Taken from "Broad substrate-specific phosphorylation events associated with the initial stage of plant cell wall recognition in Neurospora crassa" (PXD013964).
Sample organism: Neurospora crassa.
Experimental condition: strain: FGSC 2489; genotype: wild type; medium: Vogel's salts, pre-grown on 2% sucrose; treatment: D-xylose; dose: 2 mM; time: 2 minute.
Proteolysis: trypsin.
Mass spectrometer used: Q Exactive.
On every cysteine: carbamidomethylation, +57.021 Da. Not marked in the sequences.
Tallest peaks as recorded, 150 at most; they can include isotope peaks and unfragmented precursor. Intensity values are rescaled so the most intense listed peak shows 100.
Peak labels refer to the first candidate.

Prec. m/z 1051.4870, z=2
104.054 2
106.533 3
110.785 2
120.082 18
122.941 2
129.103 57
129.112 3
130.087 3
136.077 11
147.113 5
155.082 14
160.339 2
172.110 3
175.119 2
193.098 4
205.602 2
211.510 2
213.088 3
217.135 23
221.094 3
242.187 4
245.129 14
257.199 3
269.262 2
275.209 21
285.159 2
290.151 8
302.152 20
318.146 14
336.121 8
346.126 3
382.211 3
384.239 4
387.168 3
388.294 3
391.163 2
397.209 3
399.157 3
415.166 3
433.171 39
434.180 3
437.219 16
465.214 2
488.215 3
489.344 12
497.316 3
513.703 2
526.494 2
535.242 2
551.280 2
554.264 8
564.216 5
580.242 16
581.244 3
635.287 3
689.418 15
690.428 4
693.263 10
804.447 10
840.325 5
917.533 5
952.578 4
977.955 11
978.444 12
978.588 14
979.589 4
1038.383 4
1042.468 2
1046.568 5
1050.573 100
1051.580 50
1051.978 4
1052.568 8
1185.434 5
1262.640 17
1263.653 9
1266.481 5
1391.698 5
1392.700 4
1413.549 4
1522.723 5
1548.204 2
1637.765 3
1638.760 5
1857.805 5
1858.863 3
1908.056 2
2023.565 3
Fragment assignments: 104.05 imm M, 120.08 imm F, 129.10 y1-H2O, 130.09 y1-NH3, 136.08 imm Y, 147.11 y1, 155.08 int PG, 193.10 int GY-CO, 217.14 a2, 221.09 int GY, 242.19 int LK, 245.13 b2, 257.20 y2-H2O, 275.21 y2, 302.15 b3, 318.15 int PGY, 336.12 int GYD, 346.13 int ESE, 388.29 y3, 433.17 int PGYD, 437.22 a4, 465.21 b4, 489.34 y4, 564.22 int PGYDM, 580.24 b5, 581.24 b5 iso1, 689.42 y6, 693.26 b6-H2O, 804.45 y7, 840.33 b7, 917.53 y8, 977.96 y17²⁺, 978.44 b17²⁺, 1038.38 b9-H2O, 1042.47 p-H2O²⁺, 1046.57 y9, 1185.43 b10, 1262.64 y11, 1263.65 y11 iso1, 1391.70 y12, 1392.70 y12 iso1, 1413.55 b12, 1522.72 y13, 1637.77 y14, 1638.76 y14 iso1
Ranked matches:
* FPGYDMESEELDAETLKK, confident, 99%
Modified residues: none
Elemental formula: C92H140N20O34S
Theoretical neutral mass: 2100.9562 Da
Error: +1.6 ppm
Share of listed intensity explained: 61%
Bonds covered: 15 of 17
From protein: Large ribosomal subunit protein uL18 (rpl-5, O59953)
Protein's organism: Neurospora crassa